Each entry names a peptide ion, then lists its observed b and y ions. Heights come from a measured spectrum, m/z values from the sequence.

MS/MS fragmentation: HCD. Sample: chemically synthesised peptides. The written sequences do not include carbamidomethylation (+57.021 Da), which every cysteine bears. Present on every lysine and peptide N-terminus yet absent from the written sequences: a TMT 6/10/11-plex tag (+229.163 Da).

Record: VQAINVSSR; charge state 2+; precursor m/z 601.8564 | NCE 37
175.119 = 719 <y1>
262.151 = 100 <y2>
329.239 = 659 <b1>
349.183 = 130 <y3>
448.251 = 80 <y4>
457.297 = 440 <b2>
528.334 = 819 <b3>
562.294 = 160 <y5>
641.418 = 599 <b4>
675.378 = 170 <y6>
746.416 = 340 <y7>
755.461 = 999 <b5>
854.530 = 240 <b6>
874.474 = 829 <y8>
941.562 = 170 <b7>

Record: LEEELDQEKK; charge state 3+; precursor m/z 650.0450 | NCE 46
343.254 = 799 <b1>
367.270 = 120 <y2²⁺>
376.276 = 789 <y1>
472.297 = 859 <b2>
495.821 = 250 <y4²⁺>
601.339 = 759 <b3>
609.877 = 50 <y6²⁺>
730.382 = 999 <b4>
733.534 = 140 <y2>
843.466 = 210 <b5>
862.576 = 50 <y3>
958.493 = 819 <b6>
990.635 = 30 <y4>
1086.552 = 140 <b7>
1105.662 = 70 <y5>
1215.594 = 140 <b8>

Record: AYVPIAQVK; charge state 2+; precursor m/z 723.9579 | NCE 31
301.207 = 170 <b1>
376.276 = 180 <y1>
442.792 = 50 <y6²⁺>
464.271 = 410 <b2>
475.344 = 90 <y2>
492.326 = 10 <y7²⁺>
563.339 = 899 <b3>
603.403 = 90 <y3>
660.392 = 20 <b4>
674.440 = 130 <y4>
773.476 = 80 <b5>
787.524 = 40 <y5>
844.513 = 60 <b6>
884.577 = 999 <y6>
972.572 = 70 <b7>
983.645 = 110 <y7>
1071.640 = 60 <b8>
1146.708 = 110 <y8>